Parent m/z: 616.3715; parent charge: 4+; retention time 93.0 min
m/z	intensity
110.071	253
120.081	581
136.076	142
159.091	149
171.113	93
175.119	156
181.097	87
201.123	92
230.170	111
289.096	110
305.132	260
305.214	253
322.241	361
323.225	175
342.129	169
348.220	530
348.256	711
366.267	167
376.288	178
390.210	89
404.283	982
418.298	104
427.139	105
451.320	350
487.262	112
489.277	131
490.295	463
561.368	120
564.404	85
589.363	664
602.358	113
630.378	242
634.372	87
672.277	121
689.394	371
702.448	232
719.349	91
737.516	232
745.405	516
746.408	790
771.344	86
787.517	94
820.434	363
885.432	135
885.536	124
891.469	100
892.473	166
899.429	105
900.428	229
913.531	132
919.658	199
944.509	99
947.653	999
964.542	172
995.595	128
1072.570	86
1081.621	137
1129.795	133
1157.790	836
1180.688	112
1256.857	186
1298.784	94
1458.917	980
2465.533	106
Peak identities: y1 at 175.119 | y3 at 390.210 | y4 at 489.277 | y5 at 602.358 | y6 at 689.394 | y7 at 820.434 | y8 at 891.469 | b1 at 737.516 | b3 at 947.653 | b5 at 1157.790 | b6 at 1256.857 | b8 at 1458.917 | a3 at 919.658 | a5 at 1129.795 | whole tag at 305.214
Candidates:
  (tmtpro)-K(tmtpro)PIPLVSDLAMSLVQSR | moderate
  (tmtpro)-K(tmtpro)PLPLVSDLAMSLVQSR | very weak
The sequence fits with Ile and with Leu.

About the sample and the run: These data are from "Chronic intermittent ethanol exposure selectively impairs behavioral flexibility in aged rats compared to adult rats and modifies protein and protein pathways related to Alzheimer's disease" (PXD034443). Species: Rattus norvegicus. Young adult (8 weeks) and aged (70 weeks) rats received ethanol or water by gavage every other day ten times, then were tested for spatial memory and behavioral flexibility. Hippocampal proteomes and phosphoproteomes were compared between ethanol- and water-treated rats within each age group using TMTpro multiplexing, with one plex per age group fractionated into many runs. Sample conditions: material: hippocampus; time: aged (70 weeks old at start); tmt mix: ethanol gavage and water gavage rats; fraction: 17. Proteins were cut into peptides with trypsin. The mass spectrometer used for acquisition was Q Exactive HF.